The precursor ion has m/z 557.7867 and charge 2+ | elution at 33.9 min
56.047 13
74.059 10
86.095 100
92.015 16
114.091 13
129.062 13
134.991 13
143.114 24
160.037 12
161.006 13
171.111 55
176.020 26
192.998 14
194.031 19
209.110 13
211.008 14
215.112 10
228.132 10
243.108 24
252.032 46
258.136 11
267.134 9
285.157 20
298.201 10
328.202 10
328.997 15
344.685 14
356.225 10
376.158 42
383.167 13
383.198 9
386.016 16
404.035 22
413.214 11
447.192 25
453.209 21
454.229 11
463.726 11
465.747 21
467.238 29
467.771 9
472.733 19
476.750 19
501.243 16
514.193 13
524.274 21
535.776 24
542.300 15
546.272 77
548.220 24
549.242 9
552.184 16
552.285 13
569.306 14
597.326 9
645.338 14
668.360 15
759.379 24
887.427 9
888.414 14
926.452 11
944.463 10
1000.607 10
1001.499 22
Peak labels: y3 +HGY (376.158), y4 +A (447.192), y5 +V (546.272), y6 +V (645.338), y7 +N (759.379), y9 +GA (887.427), y10 +G (944.463), y10++ (472.733), y11 +G (1001.499), y11++ (501.243), b2 +LG (171.111), b3 +G (228.132), b4 +G (285.157), b7 +ANV (569.306), b8 +V (668.360), b6-NH3 (453.209), b7-NH3 (552.285), internal GAN (243.108), immonium L/I (86.095)
Rank 1: LGGGANVVAHGY
Match confidence: 99%
Modifications: none; Chemical formula: C49H75N15O15; Calculated mass: 1113.5567 Da; Precursor mass error: +1.9 ppm; Backbone bonds with an ion: 9 of 11; Measured neutral mass: 1113.559 Da; Cleavage: one end was not made by the enzyme; Residues whose order the peaks leave open: H10-Y12

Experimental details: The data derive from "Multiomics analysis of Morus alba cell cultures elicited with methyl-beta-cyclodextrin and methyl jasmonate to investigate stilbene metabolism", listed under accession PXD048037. Source organism: Morus alba. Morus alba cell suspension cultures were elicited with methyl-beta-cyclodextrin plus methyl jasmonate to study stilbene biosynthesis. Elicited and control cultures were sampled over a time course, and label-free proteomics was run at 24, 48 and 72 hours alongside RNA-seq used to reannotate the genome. Sample conditions: material: suspension culture cells; extract: total protein, phenol extraction, tryptic digest; time: 48 h. The protease used was trypsin. How were the spectra acquired? On 6550 iFunnel Q-TOF LC/MS, using CID.